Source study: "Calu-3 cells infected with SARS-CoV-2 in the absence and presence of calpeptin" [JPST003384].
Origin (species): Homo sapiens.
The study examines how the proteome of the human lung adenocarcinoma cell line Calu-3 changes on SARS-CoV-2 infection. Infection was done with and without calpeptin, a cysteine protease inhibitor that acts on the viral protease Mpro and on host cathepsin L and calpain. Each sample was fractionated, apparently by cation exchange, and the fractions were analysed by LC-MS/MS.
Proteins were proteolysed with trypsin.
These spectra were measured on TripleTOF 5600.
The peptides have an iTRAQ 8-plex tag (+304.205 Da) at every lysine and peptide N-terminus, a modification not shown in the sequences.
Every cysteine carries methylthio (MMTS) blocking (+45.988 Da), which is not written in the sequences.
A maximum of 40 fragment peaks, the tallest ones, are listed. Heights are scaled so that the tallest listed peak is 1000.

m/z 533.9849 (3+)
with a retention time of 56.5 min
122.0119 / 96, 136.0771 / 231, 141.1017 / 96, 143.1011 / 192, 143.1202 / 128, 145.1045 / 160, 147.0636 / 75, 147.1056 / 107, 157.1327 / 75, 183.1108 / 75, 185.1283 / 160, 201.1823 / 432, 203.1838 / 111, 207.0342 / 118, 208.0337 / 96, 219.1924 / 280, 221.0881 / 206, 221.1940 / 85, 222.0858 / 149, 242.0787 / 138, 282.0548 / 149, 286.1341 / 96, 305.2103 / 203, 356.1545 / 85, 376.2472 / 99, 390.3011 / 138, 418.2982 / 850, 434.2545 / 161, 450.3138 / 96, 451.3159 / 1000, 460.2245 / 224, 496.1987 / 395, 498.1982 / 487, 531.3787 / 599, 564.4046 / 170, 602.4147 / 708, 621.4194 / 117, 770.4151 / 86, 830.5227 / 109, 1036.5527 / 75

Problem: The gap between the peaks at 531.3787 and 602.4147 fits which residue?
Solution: Taking the difference yields 71.0360, in agreement with alanine (A), residue mass 71.0371.

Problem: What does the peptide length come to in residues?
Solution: 9 residues.

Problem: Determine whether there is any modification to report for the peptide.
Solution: No, there is none to report.

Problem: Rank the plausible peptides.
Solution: ILALDCGLK (almost certain, 99%)

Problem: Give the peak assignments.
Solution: 451.3159 y1, 564.4046 y2, 621.4194 y3, 770.4151 y4, 418.2982 b1, 531.3787 b2, 602.4147 b3, 830.5227 b5, 1036.5527 b7, 390.3011 a1, 157.1327 int(LA-28), 185.1283 int(LA), 305.2103 whole tag

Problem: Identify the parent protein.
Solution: Multifunctional protein CAD (CAD, P27708), residues 178 to 186.

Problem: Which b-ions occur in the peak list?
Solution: b1, b2, b3, b5 and b7.